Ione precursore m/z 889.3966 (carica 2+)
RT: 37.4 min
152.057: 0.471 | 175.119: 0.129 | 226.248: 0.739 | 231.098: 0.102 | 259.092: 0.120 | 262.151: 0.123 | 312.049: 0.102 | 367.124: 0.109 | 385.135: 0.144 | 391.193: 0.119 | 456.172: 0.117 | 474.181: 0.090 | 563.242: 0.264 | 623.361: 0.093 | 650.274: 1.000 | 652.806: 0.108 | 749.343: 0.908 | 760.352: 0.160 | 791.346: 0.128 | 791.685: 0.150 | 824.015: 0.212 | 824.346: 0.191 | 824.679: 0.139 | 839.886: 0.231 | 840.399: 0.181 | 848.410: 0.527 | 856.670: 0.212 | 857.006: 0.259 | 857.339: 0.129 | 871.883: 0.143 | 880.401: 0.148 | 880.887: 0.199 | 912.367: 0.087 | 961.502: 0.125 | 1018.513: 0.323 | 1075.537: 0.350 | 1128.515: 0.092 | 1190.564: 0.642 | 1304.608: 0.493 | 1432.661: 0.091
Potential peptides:
1. EESGANN[Deamidated]GGLVVSGDESR (0.99)
Modified residues: deamidation on N7; Elemental formula: C69H112N22O33; Explained intensity: 63%; Bonds covered: 14 of 17; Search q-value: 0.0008; Precursor neutral mass: 1776.779 Da
Annotation:
- 175.12: y1+
- 262.15: y2+
- 391.19: y3+
- 563.24: y5+
- 650.27: y6+
- 749.34: y7+
- 848.41: y8+
- 961.50: y9+
- 1018.51: y10+
- 1075.54: y11+
- 1190.56: y12+
- 1304.61: y13+
- 652.81: y13++
- 1432.66: y15+
- 760.35: y16++
- 259.09: b2+
- 474.18: b5+
- 1128.52: b12+
- 385.14: b4-H2O+
- 456.17: b5-H2O+
- 912.37: b10-H2O+
- 231.10: a2+
- 880.89: p-NH3++

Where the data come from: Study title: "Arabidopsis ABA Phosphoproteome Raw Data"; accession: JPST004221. Organism(s): Arabidopsis thaliana. Protein digestion was performed with trypsin. These are HCD spectra acquired on Q Exactive.